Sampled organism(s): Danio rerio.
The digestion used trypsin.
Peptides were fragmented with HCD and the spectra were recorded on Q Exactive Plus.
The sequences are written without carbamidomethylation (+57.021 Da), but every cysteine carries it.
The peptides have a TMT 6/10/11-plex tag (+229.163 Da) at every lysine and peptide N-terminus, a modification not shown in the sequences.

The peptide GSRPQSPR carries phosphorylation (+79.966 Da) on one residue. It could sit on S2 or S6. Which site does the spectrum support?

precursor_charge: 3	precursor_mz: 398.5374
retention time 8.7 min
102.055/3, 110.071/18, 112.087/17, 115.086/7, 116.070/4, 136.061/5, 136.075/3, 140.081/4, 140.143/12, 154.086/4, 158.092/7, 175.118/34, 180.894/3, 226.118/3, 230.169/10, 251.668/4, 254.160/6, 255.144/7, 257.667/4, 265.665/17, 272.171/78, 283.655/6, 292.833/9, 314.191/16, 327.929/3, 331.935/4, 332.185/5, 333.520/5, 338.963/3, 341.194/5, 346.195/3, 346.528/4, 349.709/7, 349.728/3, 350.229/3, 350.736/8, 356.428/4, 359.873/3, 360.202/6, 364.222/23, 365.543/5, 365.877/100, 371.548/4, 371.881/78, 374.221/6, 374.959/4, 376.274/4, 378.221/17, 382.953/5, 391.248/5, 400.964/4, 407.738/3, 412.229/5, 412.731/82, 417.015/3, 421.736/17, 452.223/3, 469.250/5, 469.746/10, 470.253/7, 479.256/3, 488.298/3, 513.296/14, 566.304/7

Site: S6. Peptide: GSRPQS(ph)PR. Agreement with b3 2+ at 265.665, b4 2+ at 314.191 and b5 2+ at 378.221 is found for S6 but not for S2.

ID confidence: 0.99
Identified fragments: 175.118 (y1), 272.171 (y2), 374.221 (b2), 265.665 (b3 2+), 314.191 (b4 2+), 378.221 (b5 2+), 158.092 (y1-NH3), 254.160 (y2-H2O), 255.144 (y2-NH3), 341.194 (y3-H3PO4), 469.250 (y4-H3PO4), 566.304 (y5-H3PO4), 283.655 (y5-H3PO4 2+), 513.296 (b3-NH3), 412.731 (b6-H3PO4 2+), 365.877 (precursor-H3PO4 3+), 226.118 (PQ internal), 112.087 (immonium R-NH3), 230.169 (whole tag)